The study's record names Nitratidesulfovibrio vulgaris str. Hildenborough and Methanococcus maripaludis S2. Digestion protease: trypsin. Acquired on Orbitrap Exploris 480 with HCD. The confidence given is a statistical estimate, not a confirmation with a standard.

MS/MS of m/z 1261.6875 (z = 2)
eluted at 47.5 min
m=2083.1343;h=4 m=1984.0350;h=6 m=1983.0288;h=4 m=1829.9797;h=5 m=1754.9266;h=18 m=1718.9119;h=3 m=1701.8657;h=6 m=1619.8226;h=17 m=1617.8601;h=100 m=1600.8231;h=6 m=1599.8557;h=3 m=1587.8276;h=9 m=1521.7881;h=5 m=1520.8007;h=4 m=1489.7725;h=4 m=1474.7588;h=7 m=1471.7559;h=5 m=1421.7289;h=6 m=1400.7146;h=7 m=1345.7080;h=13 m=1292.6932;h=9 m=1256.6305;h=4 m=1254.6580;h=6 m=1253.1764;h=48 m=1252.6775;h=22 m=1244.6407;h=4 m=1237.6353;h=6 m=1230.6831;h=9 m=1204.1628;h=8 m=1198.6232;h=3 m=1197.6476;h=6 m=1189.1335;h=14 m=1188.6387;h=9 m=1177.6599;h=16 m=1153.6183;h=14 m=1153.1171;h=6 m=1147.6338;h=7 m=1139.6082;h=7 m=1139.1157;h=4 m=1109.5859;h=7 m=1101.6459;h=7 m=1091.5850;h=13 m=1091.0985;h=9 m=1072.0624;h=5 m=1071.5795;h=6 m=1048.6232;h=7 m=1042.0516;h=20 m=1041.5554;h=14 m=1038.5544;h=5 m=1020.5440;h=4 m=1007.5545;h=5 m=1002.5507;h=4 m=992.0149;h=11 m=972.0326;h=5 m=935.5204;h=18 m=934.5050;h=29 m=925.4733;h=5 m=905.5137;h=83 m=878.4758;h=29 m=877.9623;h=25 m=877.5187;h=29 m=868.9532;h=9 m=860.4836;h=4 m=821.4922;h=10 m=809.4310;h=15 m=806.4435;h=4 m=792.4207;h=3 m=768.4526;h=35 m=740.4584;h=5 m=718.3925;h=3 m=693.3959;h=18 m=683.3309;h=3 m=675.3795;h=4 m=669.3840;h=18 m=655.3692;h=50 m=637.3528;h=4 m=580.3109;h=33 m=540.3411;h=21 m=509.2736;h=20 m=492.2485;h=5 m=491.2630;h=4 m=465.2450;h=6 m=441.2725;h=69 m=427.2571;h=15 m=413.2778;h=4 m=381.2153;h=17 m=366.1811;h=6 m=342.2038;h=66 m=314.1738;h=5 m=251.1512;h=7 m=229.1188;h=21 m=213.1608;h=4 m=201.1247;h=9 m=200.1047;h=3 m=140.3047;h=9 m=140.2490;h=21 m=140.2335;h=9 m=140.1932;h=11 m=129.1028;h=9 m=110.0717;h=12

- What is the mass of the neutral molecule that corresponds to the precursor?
  By the relation M = (m/z − 1.00728) × 2, M is 2521.360 Da.

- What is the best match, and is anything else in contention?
  #1 DILVVDLHPVEDEINKLAQYAK (prob. 99%)

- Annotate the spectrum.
  immonium H at 110.0717, y1-H2O at 129.1028, int(AQ) at 200.1047, a2 at 201.1247, int(LV) at 213.1608, b2 at 229.1188, int(LH) at 251.1512, int(VVD) at 314.1738, b3 at 342.2038, int(DLH) at 366.1811, y3 at 381.2153, a4 at 413.2778, int(LVVD) at 427.2571, b4 at 441.2725, int(VDLH) at 465.2450, y4-H2O at 491.2630, y4-NH3 at 492.2485, y4 at 509.2736, b5 at 540.3411, y5 at 580.3109, b6-H2O at 637.3528, b6 at 655.3692, int(PVEDEI) at 683.3309, y6 at 693.3959, a7 at 740.4584, b7 at 768.4526, y14²⁺ at 809.4310, y7 at 821.4922, y15-H2O²⁺ at 868.9532, a8 at 877.5187, y15²⁺ at 877.9623, b8 at 905.5137, y16²⁺ at 934.5050, y8 at 935.5204, b17²⁺ at 972.0326, y17²⁺ at 992.0149, b9 at 1002.5507, b18²⁺ at 1007.5545, y18²⁺ at 1041.5554, y18²⁺ isotope at 1042.0516, y9 at 1048.6232, b19²⁺ at 1071.5795, y19²⁺ at 1091.0985, b10 at 1101.6459, y20-NH3²⁺ at 1139.1157, y20-NH3²⁺ isotope at 1139.6082, y20²⁺ at 1147.6338, b20²⁺ at 1153.1171, b20²⁺ isotope at 1153.6183, y10 at 1177.6599, b21²⁺ at 1188.6387, b21²⁺ isotope at 1189.1335, y21²⁺ at 1204.1628, b11 at 1230.6831, precursor-H2O²⁺ at 1252.6775, precursor-NH3²⁺ at 1253.1764, y11 at 1292.6932, b12 at 1345.7080, y12 at 1421.7289, b13 at 1474.7588, y13 at 1520.8007, b14 at 1587.8276, y14-H2O at 1599.8557, y14-NH3 at 1600.8231, y14 at 1617.8601, b15 at 1701.8657, y15 at 1754.9266, b16 at 1829.9797, y17 at 1983.0288, y17 isotope at 1984.0350

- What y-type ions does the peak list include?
  y3, y4, y5, y6, y7, y8, y9, y10, y11, y12, y13, y14, y15, y16, y17, y18, y19, y20 and y21.

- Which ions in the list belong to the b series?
  b2, b3, b4, b5, b6, b7, b8, b9, b10, b11, b12, b13, b14, b15, b16, b17, b18, b19, b20 and b21.

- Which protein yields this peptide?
  Tetrahydromethanopterin S-methyltransferase subunit B (mtrB, Q6LWZ1, Methanococcus maripaludis), residues 27 to 48.